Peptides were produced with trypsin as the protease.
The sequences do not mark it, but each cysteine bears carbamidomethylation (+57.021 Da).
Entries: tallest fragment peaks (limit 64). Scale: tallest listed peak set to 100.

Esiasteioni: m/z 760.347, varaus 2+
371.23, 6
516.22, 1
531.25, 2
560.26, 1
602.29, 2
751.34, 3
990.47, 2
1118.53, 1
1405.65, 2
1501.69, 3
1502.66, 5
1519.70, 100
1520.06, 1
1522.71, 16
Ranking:
1. NTWNENKDELEK (confidence 90%)
Molecular formula: C64H98N18O25
Labelled peaks: y9 at 1118.53; y11 at 1405.65; b4 at 516.22; y3-18 at 371.23; parent-18^2+ at 751.34; parent at 1519.70